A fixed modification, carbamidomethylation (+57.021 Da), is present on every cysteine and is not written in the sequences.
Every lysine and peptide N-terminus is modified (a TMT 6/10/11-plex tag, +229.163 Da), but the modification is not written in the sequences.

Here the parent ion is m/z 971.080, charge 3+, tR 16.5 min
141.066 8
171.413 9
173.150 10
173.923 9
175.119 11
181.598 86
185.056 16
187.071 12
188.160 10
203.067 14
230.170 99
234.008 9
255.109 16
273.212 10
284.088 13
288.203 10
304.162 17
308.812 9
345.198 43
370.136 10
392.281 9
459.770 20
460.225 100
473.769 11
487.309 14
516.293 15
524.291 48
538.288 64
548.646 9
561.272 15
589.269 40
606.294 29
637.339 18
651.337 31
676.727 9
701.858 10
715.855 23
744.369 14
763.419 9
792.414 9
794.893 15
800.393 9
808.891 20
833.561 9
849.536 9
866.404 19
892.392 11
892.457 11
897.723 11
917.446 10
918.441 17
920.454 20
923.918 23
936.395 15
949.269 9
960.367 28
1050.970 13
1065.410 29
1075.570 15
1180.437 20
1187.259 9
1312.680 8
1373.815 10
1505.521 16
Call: DDEKEPEEGEDDRDSANGEDDS
Match probability: 0.99
Competing matches: none found
PTMs: only the fixed ones; Elemental formula: C108[13C]8H177N29[15N]2O56; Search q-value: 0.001; Organism: Rattus norvegicus; Order taken from the database: P6-E7, R13-S22
What each peak is: 203.067 [y2-H2O], 230.170 [intact tag], 345.198 [b1], 460.225 [b2], 473.769 [b4++], 538.288 [b5++], 561.272 [a3], 589.269 [b3], 651.337 [b7++], 715.855 [b8++], 744.369 [b9++], 808.891 [b10++], 866.404 [b11++], 923.918 [b12++], 1050.970 [b14-NH3++], 1065.410 [y10], 1075.570 [b5], 1180.437 [y11]

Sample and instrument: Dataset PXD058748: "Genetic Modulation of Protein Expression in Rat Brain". The sample was prepared from Rattus norvegicus. Recorded for this sample: material: whole brain. Digested with trypsin. The peptide ions were fragmented by HCD; the mass spectrometer was Orbitrap Fusion.